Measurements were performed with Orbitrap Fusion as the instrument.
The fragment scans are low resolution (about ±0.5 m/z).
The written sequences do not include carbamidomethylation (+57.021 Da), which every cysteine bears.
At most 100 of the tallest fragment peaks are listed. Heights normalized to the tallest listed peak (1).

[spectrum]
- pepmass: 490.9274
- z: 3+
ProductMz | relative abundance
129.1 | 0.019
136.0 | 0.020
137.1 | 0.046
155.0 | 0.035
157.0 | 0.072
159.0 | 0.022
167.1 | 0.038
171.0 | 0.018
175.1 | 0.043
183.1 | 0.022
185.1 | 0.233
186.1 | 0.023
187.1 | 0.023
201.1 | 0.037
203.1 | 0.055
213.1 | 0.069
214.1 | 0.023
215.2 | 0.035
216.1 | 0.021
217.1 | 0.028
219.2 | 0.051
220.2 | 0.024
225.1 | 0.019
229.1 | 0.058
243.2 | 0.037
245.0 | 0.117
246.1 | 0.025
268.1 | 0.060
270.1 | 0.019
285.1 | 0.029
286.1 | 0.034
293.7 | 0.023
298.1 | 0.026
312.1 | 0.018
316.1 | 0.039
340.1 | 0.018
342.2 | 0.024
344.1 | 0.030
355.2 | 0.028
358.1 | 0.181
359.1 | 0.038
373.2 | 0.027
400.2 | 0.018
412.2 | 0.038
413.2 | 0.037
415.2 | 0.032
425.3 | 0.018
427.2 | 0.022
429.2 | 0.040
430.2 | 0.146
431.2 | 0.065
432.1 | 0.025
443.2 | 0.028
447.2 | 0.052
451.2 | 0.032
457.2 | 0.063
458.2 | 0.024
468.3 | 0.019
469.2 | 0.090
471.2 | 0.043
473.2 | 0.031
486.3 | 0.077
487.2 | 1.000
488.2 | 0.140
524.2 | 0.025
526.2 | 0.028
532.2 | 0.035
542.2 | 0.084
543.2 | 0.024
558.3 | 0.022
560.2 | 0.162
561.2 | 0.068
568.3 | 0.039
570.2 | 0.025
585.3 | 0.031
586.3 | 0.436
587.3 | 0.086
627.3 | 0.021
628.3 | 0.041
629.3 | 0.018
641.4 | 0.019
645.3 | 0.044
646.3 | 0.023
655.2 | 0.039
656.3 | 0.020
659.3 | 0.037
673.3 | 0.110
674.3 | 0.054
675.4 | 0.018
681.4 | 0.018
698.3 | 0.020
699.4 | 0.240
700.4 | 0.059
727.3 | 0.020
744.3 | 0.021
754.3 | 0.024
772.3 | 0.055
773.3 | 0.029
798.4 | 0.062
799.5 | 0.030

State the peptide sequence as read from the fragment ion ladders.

The uncharged mass of the precursor at m/z 490.9274 (3+) is 1469.760 Da.

The y ions, taken from the C-terminus, build up from water plus a proton (19.018):
y ion 185.1: +166.1 = an unresolved gap
y ion 286.1: +101.0 = T
y ion 373.2: +87.1 = S
y ion 430.2: +57.0 = G
y ion 487.2: +57.0 = G
y ion 586.3: +99.1 = V
y ion 699.4: +113.1 = L/I
y ion 798.4: +99.0 = V
From: last y ion; to: whole peptide (MH+); difference: 672.4 = an unresolved gap

b series, N-terminal residue first, counted from a proton (1.007):
b2 203.1: +202.1 = a gap (could be A + M, or D + S, or T + T, in either order)
b3 316.1: +113.0 = L/I
b5 560.2: +244.1 = a gap (could be D + E, or F + P, or L/I + M, or M(+15.99) + P, in either order)
b6 673.3: +113.1 = L/I
b7 772.3: +99.0 = V

Combined: <202.1>L<244.1>LVLVGGST<166.1>. These steps give only the mass of each gap. L stands for leucine or isoleucine, which have the same mass.

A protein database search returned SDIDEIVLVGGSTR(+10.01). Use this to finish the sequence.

202.1 = SD (calculated 202.059)
244.1 = DE (calculated 244.070)
166.1 = R(+10.01) (calculated 166.109)
Total: 1469.760 Da calculated, 1469.760 Da from the precursor.

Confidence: 0.99
Peak annotations:
y1	185.1
y2	286.1
y3	373.2
y4	430.2
y5	487.2
y6	586.3
y7	699.4
y8	798.4
b2	203.1
b3	316.1
b5	560.2
b6	673.3
b7	772.3
y3-H2O	355.2
y4-H2O	412.2
y5-H2O	469.2
y6-H2O	568.3
b3-H2O	298.1
b5-H2O	542.2
a2	175.1
y5 M+1	488.2
b5-H2O M+1	543.2
b5 M+1	561.2
y6 M+1	587.3
b6 M+1	674.3
y7 M+1	700.4
b7 M+1	773.3
y8 M+1	799.5